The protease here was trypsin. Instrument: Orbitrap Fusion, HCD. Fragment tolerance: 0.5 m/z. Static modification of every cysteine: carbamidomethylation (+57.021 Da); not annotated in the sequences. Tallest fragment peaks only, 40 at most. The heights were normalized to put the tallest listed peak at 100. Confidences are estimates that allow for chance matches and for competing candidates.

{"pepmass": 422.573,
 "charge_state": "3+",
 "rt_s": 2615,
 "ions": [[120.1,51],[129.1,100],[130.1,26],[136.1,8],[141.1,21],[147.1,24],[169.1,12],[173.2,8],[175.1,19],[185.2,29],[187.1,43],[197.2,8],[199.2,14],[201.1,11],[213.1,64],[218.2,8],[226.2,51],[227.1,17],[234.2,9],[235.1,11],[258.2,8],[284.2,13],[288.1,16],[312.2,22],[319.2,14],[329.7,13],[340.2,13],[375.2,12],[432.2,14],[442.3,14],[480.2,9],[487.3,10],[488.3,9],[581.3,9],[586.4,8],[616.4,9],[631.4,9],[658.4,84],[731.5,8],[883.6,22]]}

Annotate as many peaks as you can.
- y1-H2O, 129.1
- a2, 141.1
- y1, 147.1
- b2, 169.1
- y2-NH3, 201.1
- y2, 218.2
- b3, 284.2
- y3, 319.2
- y6++, 329.7
- y4, 432.2
- y8++, 442.3
- b5, 480.2
- y6, 658.4
- y8, 883.6

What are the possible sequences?
APDVPKPELTAK
Probability: 99%
Other contenders: none

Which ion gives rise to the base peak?
Peak at m/z 129.1, assigned y1-H2O: the last residue (K), charge 1+ after loss of water.